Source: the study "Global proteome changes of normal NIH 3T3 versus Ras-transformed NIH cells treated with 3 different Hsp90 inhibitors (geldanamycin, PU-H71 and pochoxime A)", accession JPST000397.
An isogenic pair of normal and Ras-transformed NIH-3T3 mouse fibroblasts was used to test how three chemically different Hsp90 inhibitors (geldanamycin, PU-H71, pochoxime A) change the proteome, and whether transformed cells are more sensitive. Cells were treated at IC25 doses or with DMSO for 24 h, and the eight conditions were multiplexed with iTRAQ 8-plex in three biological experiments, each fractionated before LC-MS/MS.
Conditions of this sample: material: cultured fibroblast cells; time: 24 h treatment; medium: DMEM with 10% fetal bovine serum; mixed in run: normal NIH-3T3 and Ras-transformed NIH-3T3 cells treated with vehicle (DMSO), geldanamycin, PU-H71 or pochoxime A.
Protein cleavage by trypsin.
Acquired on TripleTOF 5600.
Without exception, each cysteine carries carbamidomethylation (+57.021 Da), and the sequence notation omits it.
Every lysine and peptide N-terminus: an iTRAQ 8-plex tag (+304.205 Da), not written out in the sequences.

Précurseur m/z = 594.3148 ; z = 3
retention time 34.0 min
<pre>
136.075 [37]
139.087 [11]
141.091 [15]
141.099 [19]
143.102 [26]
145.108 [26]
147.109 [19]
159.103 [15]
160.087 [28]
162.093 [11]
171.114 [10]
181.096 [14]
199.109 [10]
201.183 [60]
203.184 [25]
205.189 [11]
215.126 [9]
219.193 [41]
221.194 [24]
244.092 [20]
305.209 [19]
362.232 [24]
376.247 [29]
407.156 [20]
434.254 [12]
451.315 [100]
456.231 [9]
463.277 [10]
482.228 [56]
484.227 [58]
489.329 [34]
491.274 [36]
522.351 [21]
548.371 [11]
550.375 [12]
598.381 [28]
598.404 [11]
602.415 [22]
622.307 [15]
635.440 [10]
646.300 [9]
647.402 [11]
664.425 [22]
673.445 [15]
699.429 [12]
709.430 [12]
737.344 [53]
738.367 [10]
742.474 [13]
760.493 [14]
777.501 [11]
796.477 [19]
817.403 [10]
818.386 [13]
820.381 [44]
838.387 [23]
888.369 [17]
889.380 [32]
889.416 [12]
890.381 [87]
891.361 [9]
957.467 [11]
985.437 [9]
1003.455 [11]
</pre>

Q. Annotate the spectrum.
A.
305.21	whole tag
362.23	b_1+
451.32	y_1+
463.28	a_2+
491.27	b_2+
598.38	y_2+
622.31	b_3+
699.43	y_3+
737.34	b_4+
796.48	y_4+
820.38	b_5-H2O+
838.39	b_5+
985.44	b_6+

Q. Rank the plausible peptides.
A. GEMDTFPTFK (99%)

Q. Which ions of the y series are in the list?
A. y1, y2, y3 and y4.

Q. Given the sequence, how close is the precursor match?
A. The calculated m/z is 594.3182, so the error is -5.7 ppm.

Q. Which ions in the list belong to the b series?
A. b1, b2, b3, b4, b5 and b6.